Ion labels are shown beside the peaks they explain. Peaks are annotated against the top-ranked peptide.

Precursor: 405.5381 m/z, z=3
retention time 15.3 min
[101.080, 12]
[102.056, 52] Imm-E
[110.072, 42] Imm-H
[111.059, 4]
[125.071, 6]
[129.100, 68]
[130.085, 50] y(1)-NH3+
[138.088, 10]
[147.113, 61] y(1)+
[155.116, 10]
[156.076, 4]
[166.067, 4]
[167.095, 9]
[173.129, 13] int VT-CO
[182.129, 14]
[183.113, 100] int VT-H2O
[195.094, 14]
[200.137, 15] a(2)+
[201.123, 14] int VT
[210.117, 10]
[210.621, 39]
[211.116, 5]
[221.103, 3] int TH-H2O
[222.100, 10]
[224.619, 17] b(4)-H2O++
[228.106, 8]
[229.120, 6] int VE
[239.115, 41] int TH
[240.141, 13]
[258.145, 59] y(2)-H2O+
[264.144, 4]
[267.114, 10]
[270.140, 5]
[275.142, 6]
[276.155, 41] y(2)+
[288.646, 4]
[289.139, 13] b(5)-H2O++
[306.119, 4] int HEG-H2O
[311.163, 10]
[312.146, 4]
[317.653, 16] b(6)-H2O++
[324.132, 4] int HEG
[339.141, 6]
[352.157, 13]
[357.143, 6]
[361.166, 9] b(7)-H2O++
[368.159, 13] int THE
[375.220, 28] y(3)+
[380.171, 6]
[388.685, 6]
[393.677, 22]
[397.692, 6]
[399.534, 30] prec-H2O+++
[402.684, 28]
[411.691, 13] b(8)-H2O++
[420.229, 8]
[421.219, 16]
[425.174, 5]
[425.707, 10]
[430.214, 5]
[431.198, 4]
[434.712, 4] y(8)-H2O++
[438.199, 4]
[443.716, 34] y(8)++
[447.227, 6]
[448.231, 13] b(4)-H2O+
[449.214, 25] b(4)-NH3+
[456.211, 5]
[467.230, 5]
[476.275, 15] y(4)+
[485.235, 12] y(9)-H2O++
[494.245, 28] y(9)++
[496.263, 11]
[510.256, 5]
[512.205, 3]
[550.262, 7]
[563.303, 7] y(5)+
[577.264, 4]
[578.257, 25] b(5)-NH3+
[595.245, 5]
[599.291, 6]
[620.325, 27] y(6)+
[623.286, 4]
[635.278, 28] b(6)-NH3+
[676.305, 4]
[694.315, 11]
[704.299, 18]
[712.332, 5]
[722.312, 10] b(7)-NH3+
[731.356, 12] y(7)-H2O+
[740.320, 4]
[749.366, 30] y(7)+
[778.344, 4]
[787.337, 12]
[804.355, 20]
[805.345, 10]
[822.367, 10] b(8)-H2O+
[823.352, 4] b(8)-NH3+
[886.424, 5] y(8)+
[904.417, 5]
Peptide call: QVTHEGSTVEK (confidence 99%)
Mods: none | Formula: C50H83N15O20 | Precursor error: -1.2 ppm | Matched intensity: 61% | Cleavages seen: 9 of 10 | Neutral mass: 1213.592 Da | Termini: one end was not made by the enzyme

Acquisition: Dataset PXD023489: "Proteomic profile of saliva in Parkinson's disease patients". The sample originates from Homo sapiens. The study asks whether the salivary proteome differs between Parkinson's disease patients and age- and sex-matched healthy controls, as a potential source of biomarkers. Saliva from 24 patients and 15 controls was analysed by label-free LC-MS/MS, and upstream regulators were predicted. Sample conditions: material: saliva. The enzyme used for digestion was trypsin. The experiment used Q Exactive as its mass spectrometer.